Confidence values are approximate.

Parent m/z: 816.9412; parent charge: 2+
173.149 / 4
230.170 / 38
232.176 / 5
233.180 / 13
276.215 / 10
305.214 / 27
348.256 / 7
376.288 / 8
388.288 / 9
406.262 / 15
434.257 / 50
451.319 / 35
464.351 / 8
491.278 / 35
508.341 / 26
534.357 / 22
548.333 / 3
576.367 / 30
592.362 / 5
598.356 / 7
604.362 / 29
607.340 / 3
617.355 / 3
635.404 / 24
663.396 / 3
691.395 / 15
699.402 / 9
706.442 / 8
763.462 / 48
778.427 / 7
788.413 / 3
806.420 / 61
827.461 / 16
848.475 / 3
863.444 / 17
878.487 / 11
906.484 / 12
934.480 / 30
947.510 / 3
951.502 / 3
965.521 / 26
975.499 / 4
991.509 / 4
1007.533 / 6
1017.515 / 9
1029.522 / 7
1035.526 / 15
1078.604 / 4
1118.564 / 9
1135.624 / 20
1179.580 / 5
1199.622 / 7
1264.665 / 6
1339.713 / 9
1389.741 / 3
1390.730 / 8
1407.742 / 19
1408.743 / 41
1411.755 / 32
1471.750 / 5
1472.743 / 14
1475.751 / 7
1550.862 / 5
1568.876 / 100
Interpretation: [TMTpro]-EGISDGATM[Oxidation]K[TMTpro] - 0.99
Chemical formula: C56[13C]14H119N13[15N]4O24S | Precursor error: -0.4 ppm | Intensity explained: 60% | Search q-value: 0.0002 | Organism: Mus musculus
Fragment ions: 451.32 -> y1+, 598.36 -> y2+, 699.40 -> y3+, 827.46 -> y5+, 1029.52 -> y7+, 1199.62 -> y9+, 434.26 -> b1+, 491.28 -> b2+, 604.36 -> b3+, 691.40 -> b4+, 806.42 -> b5+, 863.44 -> b6+, 934.48 -> b7+, 1035.53 -> b8+, 534.36 -> y2-CH4SO+, 635.40 -> y3-CH4SO+, 706.44 -> y4-CH4SO+, 763.46 -> y5-CH4SO+, 878.49 -> y6-CH4SO+, 965.52 -> y7-CH4SO+, 1078.60 -> y8-CH4SO+, 1135.62 -> y9-CH4SO+, 788.41 -> b5-H2O+, 1017.52 -> b8-H2O+, 1118.56 -> b9-CH4SO+, 406.26 -> a1+, 576.37 -> a3+, 663.40 -> a4+, 778.43 -> a5+, 906.48 -> a7+, 1007.53 -> a8+, 305.21 -> cleaved tag

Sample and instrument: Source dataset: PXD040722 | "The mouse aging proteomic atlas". The sample is from Mus musculus. The sample: strain: C57BL/6J; genotype: wild type; mixed in run: ages 6, 15, 24 and 30 months. Cleavage enzyme: trypsin. Measured on Orbitrap Fusion Lumos.